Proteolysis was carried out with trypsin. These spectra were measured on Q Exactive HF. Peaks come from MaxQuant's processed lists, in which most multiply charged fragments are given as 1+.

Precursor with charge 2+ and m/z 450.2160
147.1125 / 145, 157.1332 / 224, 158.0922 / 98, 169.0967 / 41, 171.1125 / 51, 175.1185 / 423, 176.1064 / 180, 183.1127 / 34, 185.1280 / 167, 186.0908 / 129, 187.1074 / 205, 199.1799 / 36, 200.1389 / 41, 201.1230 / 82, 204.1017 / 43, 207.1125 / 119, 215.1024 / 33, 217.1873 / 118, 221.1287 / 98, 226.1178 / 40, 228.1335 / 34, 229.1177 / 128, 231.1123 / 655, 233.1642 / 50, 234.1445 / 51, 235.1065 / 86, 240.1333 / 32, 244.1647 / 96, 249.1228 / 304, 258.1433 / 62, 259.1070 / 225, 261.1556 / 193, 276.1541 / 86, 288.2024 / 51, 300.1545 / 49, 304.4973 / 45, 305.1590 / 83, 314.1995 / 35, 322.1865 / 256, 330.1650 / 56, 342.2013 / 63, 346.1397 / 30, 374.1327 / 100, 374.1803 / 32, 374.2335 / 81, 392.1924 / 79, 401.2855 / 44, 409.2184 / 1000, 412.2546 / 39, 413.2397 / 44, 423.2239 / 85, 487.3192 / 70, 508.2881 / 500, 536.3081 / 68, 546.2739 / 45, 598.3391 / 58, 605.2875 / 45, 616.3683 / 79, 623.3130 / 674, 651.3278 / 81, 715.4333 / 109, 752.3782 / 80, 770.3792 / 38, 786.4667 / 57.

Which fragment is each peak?
175.12 y1
322.19 y2
409.22 y3
508.29 y4
623.31 y5
770.38 y6
158.09 y1-NH3
305.16 y2-NH3
392.19 y3-NH3
259.11 b2-H2O
374.13 b3-H2O
249.12 a2
169.10 internal-VS-H2O
187.11 internal-VS
207.11 internal-SF-CO
215.10 internal-DV
235.11 internal-SF

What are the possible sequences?
1. EFDVSFR (0.99)

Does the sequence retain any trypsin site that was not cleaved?
The peptide contains none.

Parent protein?
Zinc finger CCHC domain-containing protein 3 (ZCCHC3, Q9NUD5), residues 211 to 217.

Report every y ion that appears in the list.
y1, y2, y3, y4, y5 and y6.